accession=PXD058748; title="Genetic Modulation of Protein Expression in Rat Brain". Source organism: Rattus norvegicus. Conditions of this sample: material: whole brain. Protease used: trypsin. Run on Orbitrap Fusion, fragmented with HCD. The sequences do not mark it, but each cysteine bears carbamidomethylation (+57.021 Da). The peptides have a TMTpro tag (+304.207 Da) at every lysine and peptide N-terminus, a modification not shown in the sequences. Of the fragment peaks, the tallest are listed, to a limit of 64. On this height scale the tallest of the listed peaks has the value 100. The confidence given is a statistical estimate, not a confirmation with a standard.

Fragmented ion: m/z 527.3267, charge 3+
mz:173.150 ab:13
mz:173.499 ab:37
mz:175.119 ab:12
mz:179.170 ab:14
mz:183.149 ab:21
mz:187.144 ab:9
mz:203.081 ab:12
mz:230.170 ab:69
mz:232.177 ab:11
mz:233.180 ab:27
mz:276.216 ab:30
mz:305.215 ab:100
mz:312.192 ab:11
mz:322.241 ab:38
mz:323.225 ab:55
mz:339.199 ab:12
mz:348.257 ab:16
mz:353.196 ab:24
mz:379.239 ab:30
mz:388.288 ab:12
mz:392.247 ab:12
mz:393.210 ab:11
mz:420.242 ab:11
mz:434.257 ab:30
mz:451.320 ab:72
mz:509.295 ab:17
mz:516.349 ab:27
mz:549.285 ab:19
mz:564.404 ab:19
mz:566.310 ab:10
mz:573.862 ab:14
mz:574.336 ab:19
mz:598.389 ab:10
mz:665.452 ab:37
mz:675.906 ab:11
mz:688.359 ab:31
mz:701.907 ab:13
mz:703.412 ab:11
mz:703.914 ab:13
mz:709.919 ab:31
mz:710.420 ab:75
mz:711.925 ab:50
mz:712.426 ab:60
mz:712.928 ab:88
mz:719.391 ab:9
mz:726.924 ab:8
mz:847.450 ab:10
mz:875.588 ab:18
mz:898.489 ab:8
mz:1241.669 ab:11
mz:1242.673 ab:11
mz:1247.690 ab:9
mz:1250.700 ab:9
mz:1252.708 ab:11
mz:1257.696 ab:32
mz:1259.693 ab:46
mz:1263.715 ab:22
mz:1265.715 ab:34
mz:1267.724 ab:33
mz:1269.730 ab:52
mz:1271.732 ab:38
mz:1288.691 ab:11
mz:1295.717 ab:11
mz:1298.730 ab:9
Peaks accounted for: 451.320 [y1 +K], 564.404 [y2 +I], 665.452 [y3 +T], 875.588 [y5 +PI], 516.349 [y6(2+) +R], 573.862 [y7(2+) +D], 434.257 [b1 +E], 549.285 [b2 +D], 353.196 [b3(2+) +R], 688.359 [b3-17], 393.210 [b4-17(2+)], 898.489 [b5-17], 305.215 [whole tag]
ID: EDRPITIK
Confidence: 99%
Modifications: only the fixed ones | Neutral mass: 1578.958 Da | Residues whose order the peaks leave open: P4-I5